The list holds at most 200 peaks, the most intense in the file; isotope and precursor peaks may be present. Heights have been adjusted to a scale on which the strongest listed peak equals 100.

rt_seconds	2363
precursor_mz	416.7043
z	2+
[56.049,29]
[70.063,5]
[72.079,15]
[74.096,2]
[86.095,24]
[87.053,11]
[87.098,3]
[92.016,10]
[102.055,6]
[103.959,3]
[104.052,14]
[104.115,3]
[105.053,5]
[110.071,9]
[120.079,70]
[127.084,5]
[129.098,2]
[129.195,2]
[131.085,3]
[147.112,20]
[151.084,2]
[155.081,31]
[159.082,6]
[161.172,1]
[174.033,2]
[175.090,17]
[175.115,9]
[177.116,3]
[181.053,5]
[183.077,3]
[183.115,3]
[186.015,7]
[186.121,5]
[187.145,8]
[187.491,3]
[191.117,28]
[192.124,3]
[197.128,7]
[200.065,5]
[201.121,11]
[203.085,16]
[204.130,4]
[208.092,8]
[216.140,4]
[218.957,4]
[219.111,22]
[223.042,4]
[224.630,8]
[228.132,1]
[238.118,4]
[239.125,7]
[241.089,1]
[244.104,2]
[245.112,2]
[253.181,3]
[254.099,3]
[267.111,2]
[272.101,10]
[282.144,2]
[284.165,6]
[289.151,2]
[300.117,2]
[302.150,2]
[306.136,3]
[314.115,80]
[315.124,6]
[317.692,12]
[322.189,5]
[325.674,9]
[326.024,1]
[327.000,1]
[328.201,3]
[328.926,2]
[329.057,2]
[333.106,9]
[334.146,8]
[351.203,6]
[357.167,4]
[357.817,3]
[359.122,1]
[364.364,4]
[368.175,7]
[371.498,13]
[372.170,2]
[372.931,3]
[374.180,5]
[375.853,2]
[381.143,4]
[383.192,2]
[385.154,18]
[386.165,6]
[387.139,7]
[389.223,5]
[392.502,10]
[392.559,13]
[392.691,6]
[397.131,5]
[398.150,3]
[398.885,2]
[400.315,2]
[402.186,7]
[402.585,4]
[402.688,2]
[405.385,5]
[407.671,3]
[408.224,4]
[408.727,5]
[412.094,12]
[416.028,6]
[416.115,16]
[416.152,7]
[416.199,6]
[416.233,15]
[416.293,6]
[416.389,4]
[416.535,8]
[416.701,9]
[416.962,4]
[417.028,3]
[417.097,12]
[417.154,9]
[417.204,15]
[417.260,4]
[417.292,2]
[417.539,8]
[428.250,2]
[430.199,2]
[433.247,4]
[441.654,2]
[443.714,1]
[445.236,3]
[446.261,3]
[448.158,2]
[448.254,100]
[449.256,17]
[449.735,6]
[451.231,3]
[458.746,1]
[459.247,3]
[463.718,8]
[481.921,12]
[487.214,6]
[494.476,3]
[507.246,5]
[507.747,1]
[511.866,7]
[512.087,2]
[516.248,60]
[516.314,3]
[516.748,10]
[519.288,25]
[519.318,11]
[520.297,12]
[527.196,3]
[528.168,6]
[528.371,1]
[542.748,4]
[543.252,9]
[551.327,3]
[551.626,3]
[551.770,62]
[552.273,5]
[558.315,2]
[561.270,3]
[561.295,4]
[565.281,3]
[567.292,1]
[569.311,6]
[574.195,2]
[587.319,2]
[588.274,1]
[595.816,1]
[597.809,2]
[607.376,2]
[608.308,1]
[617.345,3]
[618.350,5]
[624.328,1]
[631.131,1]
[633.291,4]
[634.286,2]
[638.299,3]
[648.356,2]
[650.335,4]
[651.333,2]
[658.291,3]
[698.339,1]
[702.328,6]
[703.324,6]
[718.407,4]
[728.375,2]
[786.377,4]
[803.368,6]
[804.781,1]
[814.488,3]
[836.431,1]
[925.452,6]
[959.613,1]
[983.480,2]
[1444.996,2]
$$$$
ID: [-17.0265]-QAMAPGFK
Posterior probability: 95%
Modifications: cyclisation to pyroglutamate on the N-terminus
Calculated mass: 831.3949 Da
Precursor error: -1.0 ppm
Matched intensity: 28%
Cleavages seen: 5 of 7
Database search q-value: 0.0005
Protein: Serine hydroxymethyltransferase (L484_026837, W9RUJ2)
Residues: 305-312
Precursor neutral mass: 831.394 Da
Marked peaks:
| m/z | ion |
|---|---|
| 448.254 | y4+ |
| 314.115 | b3+ |
| 120.079 | Imm-F |
| 155.081 | a2+ |
| 519.288 | y5+ |
| 147.112 | y1+ |
| 385.154 | b4+ |
| 449.256 | y4+ M+1 |
| 104.052 | Imm-M |
| 325.674 | y6++ |
| 416.701 | parent++ |
| 224.630 | y4++ |
| 351.203 | y3+ |
| 70.063 | Imm-P |
| 650.335 | y6+ |
| 183.077 | b2+ |
| 651.333 | y6+ M+1 |
| 302.150 | int(PGF) |

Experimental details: In terms of species, the sample is from Morus alba. Experimental condition: material: suspension culture cells; extract: total protein, phenol extraction, tryptic digest; treatment: control (unelicited); time: 72 h. Peptides were produced with trypsin as the protease. Acquisition details: instrument 6550 iFunnel Q-TOF LC/MS, fragmentation CID.